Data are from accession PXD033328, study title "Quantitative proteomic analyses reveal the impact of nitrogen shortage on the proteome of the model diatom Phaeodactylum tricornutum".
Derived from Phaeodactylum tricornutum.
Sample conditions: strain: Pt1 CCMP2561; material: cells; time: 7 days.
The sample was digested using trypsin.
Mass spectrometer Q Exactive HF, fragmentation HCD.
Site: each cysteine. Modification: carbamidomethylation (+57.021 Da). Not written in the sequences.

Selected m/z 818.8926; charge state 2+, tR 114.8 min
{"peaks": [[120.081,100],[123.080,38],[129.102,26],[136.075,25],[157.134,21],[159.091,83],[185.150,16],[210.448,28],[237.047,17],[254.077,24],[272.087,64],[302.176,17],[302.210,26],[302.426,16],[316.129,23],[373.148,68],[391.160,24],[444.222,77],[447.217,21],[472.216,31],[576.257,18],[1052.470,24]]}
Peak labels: 447.217 -> y4 | 576.257 -> y5 +E | 1052.470 -> y9 | 316.129 -> b3 +(pyro)-QFG | 373.148 -> b4 +G | 472.216 -> b5 +V | 129.102 -> y1-H2O | 444.222 -> a5 | 120.081 -> Imm-F | 136.075 -> Imm-Y
Candidate sequences:
1) (pyro)-QFGGVIYEALEQDGK	90%
Monoisotopic mass: 1635.7781 Da; Error: -4.5 ppm; Matched intensity: 52%; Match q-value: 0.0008; Species: Phaeodactylum tricornutum; Neutral mass: 1635.771 Da; Order not fixed by the main ion series: Q1-G3, Y7-L10, Q12-K15